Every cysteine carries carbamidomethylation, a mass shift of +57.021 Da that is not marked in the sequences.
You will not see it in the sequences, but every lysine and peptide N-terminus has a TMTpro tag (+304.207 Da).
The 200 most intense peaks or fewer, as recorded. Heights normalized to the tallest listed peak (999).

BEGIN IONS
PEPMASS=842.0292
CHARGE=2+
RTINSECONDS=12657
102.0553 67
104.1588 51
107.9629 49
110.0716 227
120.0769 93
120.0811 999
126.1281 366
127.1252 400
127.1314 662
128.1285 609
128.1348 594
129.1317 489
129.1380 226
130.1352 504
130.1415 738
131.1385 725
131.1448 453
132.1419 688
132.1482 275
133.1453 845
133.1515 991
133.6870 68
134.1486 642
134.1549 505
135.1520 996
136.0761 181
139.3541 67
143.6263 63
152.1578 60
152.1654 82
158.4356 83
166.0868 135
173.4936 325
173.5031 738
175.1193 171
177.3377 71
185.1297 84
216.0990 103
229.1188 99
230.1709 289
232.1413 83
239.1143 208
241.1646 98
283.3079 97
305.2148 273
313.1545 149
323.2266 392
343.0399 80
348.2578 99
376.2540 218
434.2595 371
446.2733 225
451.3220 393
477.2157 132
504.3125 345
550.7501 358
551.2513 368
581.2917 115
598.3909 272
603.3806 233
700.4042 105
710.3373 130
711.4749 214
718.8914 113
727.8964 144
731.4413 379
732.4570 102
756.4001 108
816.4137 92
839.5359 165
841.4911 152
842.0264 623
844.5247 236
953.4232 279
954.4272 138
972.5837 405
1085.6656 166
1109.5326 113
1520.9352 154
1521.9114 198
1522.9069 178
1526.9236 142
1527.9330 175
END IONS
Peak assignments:
mz,ion
120.0811,F immonium
126.1281,reporter
127.1252,reporter
127.1314,reporter
128.1285,reporter
128.1348,reporter
129.1317,reporter
129.1380,reporter
130.1352,reporter
130.1415,reporter
131.1385,reporter
131.1448,reporter
132.1419,reporter
132.1482,reporter
133.1453,reporter
133.1515,reporter
134.1486,reporter
134.1549,reporter
135.1520,reporter
305.2148,intact tag
348.2578,a1
376.2540,b1
451.3220,y1
504.3125,b2
598.3909,y2
603.3806,b3
711.4749,y3
731.4413,b4
839.5359,y4
842.0264,precursor++
844.5247,b5
972.5837,b6
1085.6656,b7
Interpretation: AQVQLQLFK
ID confidence: very high
Not ruled out: none found
Modified residues: only the fixed ones | Monoisotopic mass: 1682.0376 Da | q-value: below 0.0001 | Precursor neutral mass: 1682.044 Da | Stretches of unproven order: none
Apparently also in the isolation window: EM(ox)EENFALEAANYEDTIGR (3+, m/z 841.40): y1 175.1193, y2 232.1413, y4 446.2733, b2 581.2917, b3 710.3373, b5 953.4232, y10 1109.5326

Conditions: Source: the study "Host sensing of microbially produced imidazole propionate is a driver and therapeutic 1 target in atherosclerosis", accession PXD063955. Sample from Mus musculus. Enzyme used for proteolysis: trypsin. Measured on Orbitrap Fusion (HCD).